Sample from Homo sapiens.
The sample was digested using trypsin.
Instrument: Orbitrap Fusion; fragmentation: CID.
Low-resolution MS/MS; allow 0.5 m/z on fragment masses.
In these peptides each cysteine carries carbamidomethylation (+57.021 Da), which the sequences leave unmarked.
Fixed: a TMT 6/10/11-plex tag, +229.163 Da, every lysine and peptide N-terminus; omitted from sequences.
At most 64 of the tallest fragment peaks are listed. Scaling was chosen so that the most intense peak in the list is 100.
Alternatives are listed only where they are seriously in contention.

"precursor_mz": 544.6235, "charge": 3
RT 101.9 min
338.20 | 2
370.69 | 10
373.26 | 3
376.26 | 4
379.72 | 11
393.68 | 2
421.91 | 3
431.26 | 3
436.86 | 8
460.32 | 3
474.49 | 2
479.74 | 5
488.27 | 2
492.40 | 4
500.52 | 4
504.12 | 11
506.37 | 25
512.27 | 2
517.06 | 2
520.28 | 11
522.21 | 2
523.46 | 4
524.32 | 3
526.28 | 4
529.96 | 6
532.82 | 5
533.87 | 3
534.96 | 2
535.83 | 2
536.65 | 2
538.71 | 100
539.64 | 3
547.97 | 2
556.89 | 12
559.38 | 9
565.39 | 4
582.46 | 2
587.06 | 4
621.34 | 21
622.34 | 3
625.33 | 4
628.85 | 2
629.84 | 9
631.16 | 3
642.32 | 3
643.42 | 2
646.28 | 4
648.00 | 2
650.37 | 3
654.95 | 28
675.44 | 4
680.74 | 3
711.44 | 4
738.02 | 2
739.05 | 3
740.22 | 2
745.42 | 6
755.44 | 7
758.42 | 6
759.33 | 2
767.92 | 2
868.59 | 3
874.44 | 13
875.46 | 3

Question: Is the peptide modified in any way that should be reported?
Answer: No, none.

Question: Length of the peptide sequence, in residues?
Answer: Its length is 11 residues.

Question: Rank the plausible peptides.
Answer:
  MVVWEHTFTPR - 99%

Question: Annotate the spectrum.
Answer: y3 373.26, y4 520.28, y5 621.34, y6 758.42, y6(2+) 379.72, b2 460.32, b3 559.38, b4 745.42, b5 874.44, b6(2+) 506.37, b7(2+) 556.89, y6-18(2+) 370.69, parent-18(3+) 538.71, y5+i 622.34, y6+i 759.33, b5+i 875.46